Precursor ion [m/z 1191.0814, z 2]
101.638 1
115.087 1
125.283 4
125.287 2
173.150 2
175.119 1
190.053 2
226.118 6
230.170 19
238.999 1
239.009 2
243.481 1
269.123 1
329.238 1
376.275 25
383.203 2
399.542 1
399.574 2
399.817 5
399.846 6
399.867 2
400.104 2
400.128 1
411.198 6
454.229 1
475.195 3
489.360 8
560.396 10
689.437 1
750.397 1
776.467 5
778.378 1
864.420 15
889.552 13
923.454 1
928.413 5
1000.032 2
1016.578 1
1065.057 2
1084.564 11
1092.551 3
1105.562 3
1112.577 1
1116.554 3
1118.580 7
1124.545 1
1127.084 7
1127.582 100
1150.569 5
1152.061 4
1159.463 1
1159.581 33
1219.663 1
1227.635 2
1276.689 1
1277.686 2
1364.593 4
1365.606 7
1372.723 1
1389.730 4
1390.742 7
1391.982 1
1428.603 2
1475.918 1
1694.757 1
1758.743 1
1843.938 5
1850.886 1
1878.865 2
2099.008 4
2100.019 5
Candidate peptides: {"[Acetyl]-M[Oxidation]ERPQLDSM[Oxidation]SQDLSEALK[TMT6plex]": "confident, 99%"}
Formula: C95[13C]4H166N25[15N]O37S2
Monoisotopic mass: 2380.1453 Da
Mass error: +1.2 ppm
Share of listed intensity explained: 32%
Taxon: Rattus norvegicus
Assigned peaks: b1 (190.053) | cleaved tag (230.170) | y1 (376.275) | b3-CH4SO (411.198) | b3 (475.195) | y2 (489.360) | y3 (560.396) | y4 (689.437) | y5 (776.467) | b7-CH4SO (864.420) | y6 (889.552) | b7 (928.413) | y9 (1219.663) | y11-CH4SO (1389.730) | y11-CH4SO 13C (1390.742) | b12-CH4SO (1428.603)

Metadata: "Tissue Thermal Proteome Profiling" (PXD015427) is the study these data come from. Biological source: Rattus norvegicus. The peptides result from digestion with trypsin. MS instrument: Q Exactive | fragmentation: HCD.